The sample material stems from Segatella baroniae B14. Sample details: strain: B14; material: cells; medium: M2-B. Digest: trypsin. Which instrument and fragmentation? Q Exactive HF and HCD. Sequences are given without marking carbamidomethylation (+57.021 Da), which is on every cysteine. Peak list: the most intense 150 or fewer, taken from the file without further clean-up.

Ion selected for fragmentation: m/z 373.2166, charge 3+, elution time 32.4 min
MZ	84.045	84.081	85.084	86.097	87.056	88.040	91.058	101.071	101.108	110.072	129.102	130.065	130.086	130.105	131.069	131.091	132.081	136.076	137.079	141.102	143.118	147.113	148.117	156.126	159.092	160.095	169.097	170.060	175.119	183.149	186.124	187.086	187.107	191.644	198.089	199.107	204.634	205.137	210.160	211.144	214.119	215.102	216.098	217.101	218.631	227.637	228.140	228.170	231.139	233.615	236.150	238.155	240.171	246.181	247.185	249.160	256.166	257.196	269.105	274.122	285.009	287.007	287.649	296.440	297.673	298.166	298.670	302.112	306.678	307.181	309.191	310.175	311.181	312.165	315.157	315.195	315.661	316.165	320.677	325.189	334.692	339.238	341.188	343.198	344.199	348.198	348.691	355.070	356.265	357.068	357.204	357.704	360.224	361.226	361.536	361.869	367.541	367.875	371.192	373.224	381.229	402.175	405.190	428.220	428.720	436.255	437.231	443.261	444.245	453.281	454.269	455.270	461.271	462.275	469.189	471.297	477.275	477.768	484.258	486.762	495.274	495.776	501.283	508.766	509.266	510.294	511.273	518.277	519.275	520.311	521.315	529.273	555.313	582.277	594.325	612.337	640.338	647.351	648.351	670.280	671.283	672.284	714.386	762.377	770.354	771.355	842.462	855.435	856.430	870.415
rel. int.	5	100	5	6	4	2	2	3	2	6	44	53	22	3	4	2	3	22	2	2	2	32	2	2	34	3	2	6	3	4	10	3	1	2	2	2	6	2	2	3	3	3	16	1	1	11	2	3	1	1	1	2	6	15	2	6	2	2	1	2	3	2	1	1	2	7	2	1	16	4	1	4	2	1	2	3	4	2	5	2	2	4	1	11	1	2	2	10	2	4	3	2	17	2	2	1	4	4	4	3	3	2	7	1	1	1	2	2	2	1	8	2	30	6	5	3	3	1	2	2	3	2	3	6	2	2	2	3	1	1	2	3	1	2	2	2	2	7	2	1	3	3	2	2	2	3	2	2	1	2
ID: KKVDWTNVK (0.99)
Theoretical neutral mass: 1116.6291 Da; Cleavages seen: 8 of 8; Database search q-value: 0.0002; Residues whose order the peaks leave open: none
Assignments: 147.113 y1 +K; 246.181 y2 +V; 360.224 y3 +N; 461.271 y4 +T; 231.139 y4^2; 647.351 y5 +W; 762.377 y6 +D; 495.274 y8^2 +KV; 257.196 b2 +KK; 129.102 b2^2; 356.265 b3 +V; 471.297 b4 +D; 236.150 b4^2; 130.086 y1-NH3; 228.170 y2-H2O; 343.198 y3-NH3; 443.261 y4-H2O; 444.245 y4-NH3; 486.762 y8-NH3^2; 240.171 b2-NH3; 339.238 b3-NH3; 453.281 b4-H2O; 454.269 b4-NH3; 227.637 b4-NH3^2; 320.677 b5-NH3^2; 855.435 b7-NH3; 428.220 b7-NH3^2; 101.108 a1; 367.541 parent-NH3^3; 402.175 int WTN; 529.273 int KVDW; 84.081 imm(K-NH3); 87.056 imm(N); 88.040 imm(D); 159.092 imm(W); 85.084 imm(K-NH3) iso1; 131.091 y1-NH3 iso1; 148.117 y1 iso1; 160.095 imm(W) iso1; 228.140 b4-NH3^2 iso1; 247.185 y2 iso1; 344.199 y3-NH3 iso1; 361.226 y3 iso1; 367.875 parent-NH3^3 iso1; 455.270 b4-NH3 iso1; 462.275 y4 iso1; 495.776 y8^2 iso1; 648.351 y5 iso1